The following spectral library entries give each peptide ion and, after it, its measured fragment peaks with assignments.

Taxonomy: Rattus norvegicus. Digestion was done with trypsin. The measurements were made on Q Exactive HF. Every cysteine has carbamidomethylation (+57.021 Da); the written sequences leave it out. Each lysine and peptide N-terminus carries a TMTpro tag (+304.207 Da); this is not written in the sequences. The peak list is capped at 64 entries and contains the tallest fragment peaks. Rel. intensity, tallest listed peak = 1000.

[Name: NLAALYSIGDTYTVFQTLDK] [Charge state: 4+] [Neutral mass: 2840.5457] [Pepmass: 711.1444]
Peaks
120.081/156 (immonium F)
136.076/397 (immonium Y)
165.102/22
173.128/51 (internal SI-CO)
187.144/31
201.123/36 (internal SI)
230.170/30
233.092/21 (internal YS-H2O)
233.180/21
237.123/24 (internal TY-CO)
247.108/18 (internal TY-H2O)
251.103/23 (internal YS)
265.118/28 (internal TY)
274.103/34 (internal GDT)
276.134/47 (internal FQ)
305.214/35 (tag ion)
346.177/78
348.155/37
348.257/26
359.172/21
373.171/17 (internal SIGD)
388.288/30
419.257/55 (b1)
451.320/283 (y1)
456.209/19
463.182/30
502.193/20
513.132/51
520.204/33
532.342/126 (b2)
562.251/17
566.347/443 (y2)
601.262/31
603.379/347 (b3)
619.272/55
637.283/23
646.421/21 (a4)
647.442/18
673.413/31
674.416/1000 (b4)
679.431/203 (y3)
702.309/19
759.504/38 (a5)
762.469/20 (y4-H2O)
780.479/248 (y4)
786.497/19
787.500/638 (b5)
796.433/33
890.526/47 (y5-H2O)
891.512/57 (y5-NH3)
908.535/85 (y5)
950.563/126 (b6)
1019.583/261 (b7-H2O)
1037.595/191 (b7)
1055.606/174 (y6)
1132.669/30 (b8-H2O)
1150.679/17 (b8)
1154.675/38 (y7)
1222.679/26
1255.722/29 (y8)
1423.773/21 (b11)
1651.865/28
1975.119/20
2131.262/72
Reliability: confident

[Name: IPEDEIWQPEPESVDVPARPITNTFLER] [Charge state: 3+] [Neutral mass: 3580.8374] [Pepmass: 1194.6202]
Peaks
159.091/31 (immonium W)
175.119/90 (y1)
227.102/19 (internal PE)
230.170/16
304.230/14
305.214/84 (tag ion)
315.145/14 (internal WQ)
342.129/15 (internal PED)
390.303/166 (a1)
417.295/21
418.298/449 (b1)
471.172/46 (internal PEDE)
528.230/17 (internal PESVD)
556.261/18
584.256/40 (internal PEDEI)
644.394/19 (b3)
742.340/13
754.326/25
759.420/61 (b4)
770.335/25 (internal PEDEIW)
787.361/12
888.463/76 (b5)
898.393/46
1001.547/107 (b6)
1090.589/72 (y9)
1124.488/14
1187.625/58 (b7)
1315.684/66 (b8)
1339.736/16
1357.747/15
1397.752/63 (y12-NH3)
1414.779/80 (y12)
1469.719/26 (y25²⁺)
1496.825/39 (y13-NH3)
1513.847/640 (y13)
1541.780/15 (b10)
1611.853/12 (y14-NH3)
1628.875/21 (y14)
1651.711/19
1814.974/86 (y16)
2024.047/21 (y18-NH3)
2041.070/252 (y18)
2250.143/28 (y20-NH3)
2267.165/315 (y20)
2359.195/16
2377.200/90 (y21-H2O)
2395.224/42 (y21)
2581.302/144 (y22)
2694.386/78 (y23)
2805.412/38 (y24-H2O)
2823.430/217 (y24)
3120.527/27
3146.530/68 (y27-H2O)
3164.550/707 (y27)
3277.637/17
3350.673/35
3403.684/41
3406.696/69
3420.704/225
3424.716/254
3450.708/22
3536.819/13
3563.823/51
3580.837/1000
Reliability: confident